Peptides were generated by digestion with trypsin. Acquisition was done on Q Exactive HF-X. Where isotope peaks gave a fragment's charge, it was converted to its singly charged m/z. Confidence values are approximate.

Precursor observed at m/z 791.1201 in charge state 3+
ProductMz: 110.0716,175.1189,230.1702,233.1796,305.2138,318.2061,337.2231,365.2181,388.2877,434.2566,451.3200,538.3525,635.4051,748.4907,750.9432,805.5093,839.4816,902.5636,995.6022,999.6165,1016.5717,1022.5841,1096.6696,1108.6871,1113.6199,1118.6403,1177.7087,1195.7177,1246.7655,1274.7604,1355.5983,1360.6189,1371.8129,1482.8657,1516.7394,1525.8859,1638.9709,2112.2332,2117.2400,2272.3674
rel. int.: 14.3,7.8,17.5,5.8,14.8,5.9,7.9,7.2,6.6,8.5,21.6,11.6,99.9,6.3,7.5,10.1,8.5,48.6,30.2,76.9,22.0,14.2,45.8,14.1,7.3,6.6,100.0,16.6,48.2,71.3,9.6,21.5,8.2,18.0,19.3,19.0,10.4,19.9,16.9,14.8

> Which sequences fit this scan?
(+304.21)-EK(+304.21)ELS(+79.97)PPPGLPSK(+304.21) (prob. 0.99)

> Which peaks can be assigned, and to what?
{"y1": 451.3200, "y2": 538.3525, "y3": 635.4051, "y3++": 318.2061, "y4": 748.4907, "y5": 805.5093, "y6": 902.5636, "y7": 999.6165, "y8": 1096.6696, "b1": 434.2566, "b3": 995.6022, "b4": 1108.6871, "b5-H3PO4": 1177.7087, "b6-H3PO4": 1274.7604, "b7-H3PO4": 1371.8129, "b9-H3PO4": 1525.8859, "b10-H3PO4": 1638.9709, "PPGL internal": 365.2181, "whole tag": 305.2138}

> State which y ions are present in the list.
y1, y2, y3, y4, y5, y6, y7 and y8.